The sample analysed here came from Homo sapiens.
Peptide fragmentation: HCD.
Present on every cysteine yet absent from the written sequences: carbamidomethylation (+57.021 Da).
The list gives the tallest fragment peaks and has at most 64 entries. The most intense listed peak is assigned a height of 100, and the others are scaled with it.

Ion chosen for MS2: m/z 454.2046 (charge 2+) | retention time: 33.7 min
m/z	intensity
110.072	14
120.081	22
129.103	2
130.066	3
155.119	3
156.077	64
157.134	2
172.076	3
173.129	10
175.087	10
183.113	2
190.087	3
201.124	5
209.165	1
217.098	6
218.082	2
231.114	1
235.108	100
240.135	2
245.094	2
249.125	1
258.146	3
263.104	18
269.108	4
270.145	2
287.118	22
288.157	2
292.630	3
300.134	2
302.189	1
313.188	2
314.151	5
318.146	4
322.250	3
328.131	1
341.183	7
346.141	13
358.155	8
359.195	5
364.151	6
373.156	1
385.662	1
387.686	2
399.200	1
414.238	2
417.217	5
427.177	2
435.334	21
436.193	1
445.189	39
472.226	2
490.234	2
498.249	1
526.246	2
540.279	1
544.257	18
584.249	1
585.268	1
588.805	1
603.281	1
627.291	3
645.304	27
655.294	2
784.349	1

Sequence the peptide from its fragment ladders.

With m/z 454.2046 and charge 2+, the precursor has a neutral mass of 906.395 Da.

y series, C-terminal residue first, counted from water plus a proton (19.018):
y1 156.077: +137.059 = H
y2 287.118: +131.041 = M
y3 358.155: +71.037 = A
y4 445.189: +87.034 = S
y5 544.257: +99.068 = V
y6 645.304: +101.047 = T
Last y ion to whole peptide (MH+): 262.10 = perhaps D + F, or M + M (order unknown)

With a proton (1.007) as the starting point, the b ladder from the N-terminus reads:
b2 263.104: +262.097 = perhaps D + F, or M + M (order unknown)
b3 364.151: +101.047 = T

The steps fix [gap 262.097]TVSAMH, where a mass stands for residues that they leave open.

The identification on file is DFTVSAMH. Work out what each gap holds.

DF accounts for the 262.097 gap (calc. 262.095).
The peptide's calculated mass is 906.391 Da.

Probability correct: 0.99
Fragment matches:
mz,ion
156.077,y1+
287.118,y2+
358.155,y3+
445.189,y4+
544.257,y5+
645.304,y6+
263.104,b2+
364.151,b3+
269.108,y2-H2O+
427.177,y4-H2O+
526.246,y5-H2O+
627.291,y6-H2O+
314.151,y6-H2O++
387.686,y7-H2O++
245.094,b2-H2O+
346.141,b3-H2O+
603.281,b6-H2O+
235.108,a2+
173.129,internal-TV-CO
183.113,internal-TV-H2O
201.124,internal-TV
231.114,internal-FT-H2O
240.135,internal-VSA-H2O
249.125,internal-FT
258.146,internal-VSA
270.145,internal-TVS-H2O
288.157,internal-TVS
359.195,internal-TVSA
110.072,immonium H
120.081,immonium F